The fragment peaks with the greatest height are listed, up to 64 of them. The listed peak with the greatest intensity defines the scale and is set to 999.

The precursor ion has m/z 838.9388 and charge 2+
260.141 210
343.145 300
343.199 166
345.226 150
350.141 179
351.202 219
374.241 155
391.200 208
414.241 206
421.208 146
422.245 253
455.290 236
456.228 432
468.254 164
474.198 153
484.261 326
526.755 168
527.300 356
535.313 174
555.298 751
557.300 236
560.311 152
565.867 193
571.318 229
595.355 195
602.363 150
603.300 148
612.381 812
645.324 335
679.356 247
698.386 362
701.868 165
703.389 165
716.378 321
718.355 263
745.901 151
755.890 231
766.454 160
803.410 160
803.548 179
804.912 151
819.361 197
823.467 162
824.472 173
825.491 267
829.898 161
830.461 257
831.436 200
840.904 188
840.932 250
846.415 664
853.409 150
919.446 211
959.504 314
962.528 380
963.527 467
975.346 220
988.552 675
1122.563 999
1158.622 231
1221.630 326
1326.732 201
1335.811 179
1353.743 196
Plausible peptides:
* APC[Propionamide]IVYIDEIDAVGK	99%
PTMs: propionamide on C3
Formula: C75H121N17O24S
Precursor error: +8.3 ppm
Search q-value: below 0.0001
Species: Homo sapiens
Neutral mass: 1675.863 Da
Order taken from the database: P2-C3, D8-D11, A12-K15
Fragment annotation: y4 = 374.241, y8 = 846.415, y9 = 959.504, y10 = 1122.563, y11 = 1221.630, y14 2+ = 803.410, b3 = 343.145, b4 = 456.228, b5 = 555.298, b6 = 718.355, b7 = 831.436, a5 = 527.300, PC[Propionamide]IV internal = 484.261
Probably co-isolated: NYLEGIYNVPVAAVR (2+, m/z 839.45): y3 = 345.226, y6 = 612.381, y8 = 825.491, b7 = 853.409, y9 = 988.552

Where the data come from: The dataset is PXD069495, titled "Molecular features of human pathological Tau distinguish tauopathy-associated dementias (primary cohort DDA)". Sample species: Homo sapiens. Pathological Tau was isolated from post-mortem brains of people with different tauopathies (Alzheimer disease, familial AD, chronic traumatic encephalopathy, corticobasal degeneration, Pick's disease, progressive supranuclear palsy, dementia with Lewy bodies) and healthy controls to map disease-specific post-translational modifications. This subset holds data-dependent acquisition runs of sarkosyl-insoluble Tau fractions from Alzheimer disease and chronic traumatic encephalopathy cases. Experimental condition: material: cerebral cortex; clinical group: chronic traumatic encephalopathy; extract: sarkosyl-insoluble fraction. Proteolytic enzyme: trypsin. Spectrometer: timsTOF Pro.